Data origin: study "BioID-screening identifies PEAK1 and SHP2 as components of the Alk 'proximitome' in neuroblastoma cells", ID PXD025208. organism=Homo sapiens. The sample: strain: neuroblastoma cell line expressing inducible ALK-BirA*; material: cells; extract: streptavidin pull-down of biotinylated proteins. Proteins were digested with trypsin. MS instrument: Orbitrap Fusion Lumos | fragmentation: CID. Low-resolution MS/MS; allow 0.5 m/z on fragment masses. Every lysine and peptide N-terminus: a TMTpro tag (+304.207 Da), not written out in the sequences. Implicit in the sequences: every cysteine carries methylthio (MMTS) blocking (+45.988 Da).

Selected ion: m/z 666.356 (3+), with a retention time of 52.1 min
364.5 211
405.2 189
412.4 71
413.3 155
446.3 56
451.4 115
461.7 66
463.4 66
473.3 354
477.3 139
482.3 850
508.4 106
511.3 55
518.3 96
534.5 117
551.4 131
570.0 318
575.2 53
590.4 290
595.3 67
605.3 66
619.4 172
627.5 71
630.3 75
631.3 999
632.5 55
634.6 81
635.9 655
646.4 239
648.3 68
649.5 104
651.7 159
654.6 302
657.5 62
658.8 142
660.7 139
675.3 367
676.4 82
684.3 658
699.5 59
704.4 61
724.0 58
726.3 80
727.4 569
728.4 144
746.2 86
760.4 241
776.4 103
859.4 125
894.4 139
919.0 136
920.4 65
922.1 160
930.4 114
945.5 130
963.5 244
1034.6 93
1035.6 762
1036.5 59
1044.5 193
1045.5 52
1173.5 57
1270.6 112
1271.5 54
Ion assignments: 446.3 y4; 575.2 y5; 646.4 y6; 760.4 y7; 859.4 y8; 930.4 y9; 1044.5 y10; 1173.5 y11; 1270.6 y12; 635.9 y12^2; 704.4 y13^2; 590.4 b2; 727.4 b3; 364.5 b3^2; 477.3 b5^2; 534.5 b6^2; 570.0 b7^2; 619.4 b8^2; 776.4 b11^2; 463.4 a1; 699.5 a3; 660.7 prec-H2O^3; 728.4 b3 M+1; 1045.5 y10 M+1; 1271.5 y12 M+1
Possible sequences:
  WVHPENAVNAEASLR, probability 99%
Elemental formula: C82[13C]7H138N24[15N]2O26
Calculated monoisotopic mass: 1996.0451 Da
Intensity explained: 36%
Backbone bonds with an ion: 10 of 14
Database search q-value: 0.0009
Organism: Homo sapiens
Observed mass: 1996.046 Da